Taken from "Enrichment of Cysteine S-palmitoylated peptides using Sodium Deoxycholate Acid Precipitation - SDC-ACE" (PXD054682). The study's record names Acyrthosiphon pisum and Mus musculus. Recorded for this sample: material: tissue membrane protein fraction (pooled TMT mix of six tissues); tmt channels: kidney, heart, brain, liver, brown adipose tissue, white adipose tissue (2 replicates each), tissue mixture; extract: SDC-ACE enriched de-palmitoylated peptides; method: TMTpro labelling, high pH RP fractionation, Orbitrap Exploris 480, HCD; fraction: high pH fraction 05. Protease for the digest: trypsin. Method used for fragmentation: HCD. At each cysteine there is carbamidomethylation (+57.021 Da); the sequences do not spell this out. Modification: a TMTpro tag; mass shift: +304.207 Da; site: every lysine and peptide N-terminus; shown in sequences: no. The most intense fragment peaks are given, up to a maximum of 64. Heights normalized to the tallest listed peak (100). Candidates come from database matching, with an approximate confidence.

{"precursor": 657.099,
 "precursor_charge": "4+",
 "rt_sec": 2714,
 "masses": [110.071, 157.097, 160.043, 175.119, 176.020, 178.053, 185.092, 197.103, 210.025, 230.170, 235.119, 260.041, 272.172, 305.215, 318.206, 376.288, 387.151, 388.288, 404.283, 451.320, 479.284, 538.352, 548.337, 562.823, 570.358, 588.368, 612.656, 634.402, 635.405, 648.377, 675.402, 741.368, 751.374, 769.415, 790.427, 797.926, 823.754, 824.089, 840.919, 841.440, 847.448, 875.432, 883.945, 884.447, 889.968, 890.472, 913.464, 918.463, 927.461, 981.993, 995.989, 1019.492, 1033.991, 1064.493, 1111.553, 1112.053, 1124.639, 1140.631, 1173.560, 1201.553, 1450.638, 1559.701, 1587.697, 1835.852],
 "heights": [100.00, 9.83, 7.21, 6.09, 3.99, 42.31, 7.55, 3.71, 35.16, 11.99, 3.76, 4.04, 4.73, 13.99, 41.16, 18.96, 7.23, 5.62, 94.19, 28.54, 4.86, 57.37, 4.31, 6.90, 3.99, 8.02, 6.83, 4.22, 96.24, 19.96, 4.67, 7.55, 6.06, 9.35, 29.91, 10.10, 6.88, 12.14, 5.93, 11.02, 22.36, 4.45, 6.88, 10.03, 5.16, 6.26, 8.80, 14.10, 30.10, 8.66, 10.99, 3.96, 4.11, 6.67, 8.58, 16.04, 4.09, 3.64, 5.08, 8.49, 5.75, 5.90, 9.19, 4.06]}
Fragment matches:
451.320 y1
538.352 y2
635.405 y3
318.206 y3^2
1124.639 y8
562.823 y8^2
769.415 y11^2
797.926 y12^2
841.440 y13^2
889.968 y14^2
612.656 y15^3
1111.553 y19^2
741.368 y19^3
404.283 b1
588.368 b3
675.402 b4
790.427 b5
847.448 b6
751.374 b12^2
883.945 b15^2
927.461 b16^2
995.989 b17^2
570.358 b3-H2O
875.432 b15-NH3^2
376.288 a1
157.097 internal-PS-CO
185.092 internal-PS
235.119 internal-HP
387.151 internal-PSSD
110.071 imm. H
305.215 intact tag
884.447 b15^2 M+1
890.472 y14^2 M+1
1112.053 y19^2 M+1
Candidates: {"VPSSDGPSGPCRPPASHPSK": "99%"}
Bonds covered: 14 of 19; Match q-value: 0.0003; Source protein: R3H and coiled-coil domain-containing protein 1 (R3hcc1, Q8BSI6); Protein positions: 84-103; Species: Mus musculus; Neutral mass: 2624.367 Da